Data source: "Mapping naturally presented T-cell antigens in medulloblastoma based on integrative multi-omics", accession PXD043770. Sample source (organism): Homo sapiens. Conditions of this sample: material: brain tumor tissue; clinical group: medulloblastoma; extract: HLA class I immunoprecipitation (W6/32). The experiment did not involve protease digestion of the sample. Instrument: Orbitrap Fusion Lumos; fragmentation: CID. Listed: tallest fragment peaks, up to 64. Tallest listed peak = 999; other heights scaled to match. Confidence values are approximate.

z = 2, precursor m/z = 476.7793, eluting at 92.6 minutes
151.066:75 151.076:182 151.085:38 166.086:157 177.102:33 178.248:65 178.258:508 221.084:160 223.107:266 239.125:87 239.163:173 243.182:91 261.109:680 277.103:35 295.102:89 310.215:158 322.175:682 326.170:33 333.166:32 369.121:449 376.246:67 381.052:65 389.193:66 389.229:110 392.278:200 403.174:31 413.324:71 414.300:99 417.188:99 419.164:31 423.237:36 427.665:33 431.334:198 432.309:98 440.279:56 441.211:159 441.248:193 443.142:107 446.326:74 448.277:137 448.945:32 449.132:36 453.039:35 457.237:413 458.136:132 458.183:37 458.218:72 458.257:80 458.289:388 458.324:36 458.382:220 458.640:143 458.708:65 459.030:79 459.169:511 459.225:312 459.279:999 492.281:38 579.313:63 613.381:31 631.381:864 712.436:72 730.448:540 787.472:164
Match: ILFSGIVGF, probability 98%
Elemental formula: C48H73N9O11; Calculated mass: 951.5430 Da; Mass error: +1.1 ppm; Bond coverage: 5 of 8; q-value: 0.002; From protein: Guanylate cyclase soluble subunit beta-1 (GUCY1B1, Q02153); Residues: 422-430; Organism: Homo sapiens; Residues the ladder does not order: I1-F3, G5-I6
Explained peaks: y1 at 166.086; y2 at 223.107; y3 at 322.175; y5 at 492.281; y6 at 579.313; b6 at 631.381; b7-H2O at 712.436; b7 at 730.448; b8 at 787.472